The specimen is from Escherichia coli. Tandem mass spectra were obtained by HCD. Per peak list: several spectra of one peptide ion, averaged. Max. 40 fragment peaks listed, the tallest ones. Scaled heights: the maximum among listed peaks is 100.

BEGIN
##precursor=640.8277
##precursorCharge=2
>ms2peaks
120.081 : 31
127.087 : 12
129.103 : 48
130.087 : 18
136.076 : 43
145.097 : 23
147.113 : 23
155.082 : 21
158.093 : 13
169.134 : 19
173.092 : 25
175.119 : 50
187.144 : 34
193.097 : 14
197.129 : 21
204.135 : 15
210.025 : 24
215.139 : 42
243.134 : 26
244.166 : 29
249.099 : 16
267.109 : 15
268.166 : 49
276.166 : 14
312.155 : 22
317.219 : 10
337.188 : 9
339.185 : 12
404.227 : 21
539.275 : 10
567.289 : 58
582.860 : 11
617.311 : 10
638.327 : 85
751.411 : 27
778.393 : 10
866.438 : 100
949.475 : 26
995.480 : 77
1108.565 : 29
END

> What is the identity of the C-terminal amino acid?
Arginine, symbol R.

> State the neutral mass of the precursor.
It is 1279.641 Da, since (m/z − 1.00728) × 2 gives that value.

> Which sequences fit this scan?
ATLES[Formyl]IAYQTR (almost certain)

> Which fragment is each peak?
m/z 175.119: y1+
m/z 276.166: y2+
m/z 404.227: y3+
m/z 567.289: y4+
m/z 638.327: y5+
m/z 751.411: y6+
m/z 866.438: y7+
m/z 995.480: y8+
m/z 1108.565: y9+
m/z 173.092: b2+
m/z 158.093: y1-NH3+
m/z 155.082: b2-H2O+
m/z 268.166: b3-H2O+
m/z 145.097: a2+
m/z 187.144: TL-CO internal
m/z 197.129: TL-H2O internal
m/z 215.139: TL internal
m/z 243.134: LE internal
m/z 136.076: imm Y

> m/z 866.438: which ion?
The signal at m/z 866.438 is annotated y7+: the last 7 residues (SIAYQTR), charge 1+.